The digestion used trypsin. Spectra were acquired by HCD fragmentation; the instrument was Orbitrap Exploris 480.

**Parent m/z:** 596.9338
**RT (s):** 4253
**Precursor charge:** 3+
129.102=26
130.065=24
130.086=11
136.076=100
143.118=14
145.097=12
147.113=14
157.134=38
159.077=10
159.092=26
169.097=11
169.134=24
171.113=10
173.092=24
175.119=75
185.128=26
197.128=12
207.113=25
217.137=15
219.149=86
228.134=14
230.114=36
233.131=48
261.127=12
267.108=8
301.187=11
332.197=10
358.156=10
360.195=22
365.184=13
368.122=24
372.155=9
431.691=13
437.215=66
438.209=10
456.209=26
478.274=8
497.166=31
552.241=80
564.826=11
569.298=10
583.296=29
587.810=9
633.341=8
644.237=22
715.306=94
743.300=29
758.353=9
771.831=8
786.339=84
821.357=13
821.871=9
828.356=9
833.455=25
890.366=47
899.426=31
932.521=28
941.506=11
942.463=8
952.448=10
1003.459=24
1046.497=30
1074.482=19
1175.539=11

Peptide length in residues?
The peptide has 14 residues.

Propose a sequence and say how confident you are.
FVDDHEFLAYDFDR
Confidence in the match: near certain, 99%

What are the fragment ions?
136.076 is Y immonium | 715.306 is y5+ | 219.149 is a2+ | 786.339 is y6+ | 552.241 is y4+ | 175.119 is y1+ | 437.215 is y3+ | 890.366 is b7+ | 157.134 is int. LA-CO | 497.166 is int. DDHE | 899.426 is y7+ | 1046.497 is y8+ | 743.300 is b6+ | 185.128 is int. LA | 368.122 is int. DDH | 1003.459 is b8+ | 1074.482 is b9+ | 821.357 is y13++ | 1175.539 is y9+ | 358.156 is y5++ | 332.197 is int. FLA | 372.155 is b6++ | 771.831 is y12++ | 267.108 is int. HE

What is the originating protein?
Reverse transcriptase domain-containing protein (Pden_0447, A1AZ67), residues 323 to 336.

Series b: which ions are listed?
b6, b7, b8 and b9.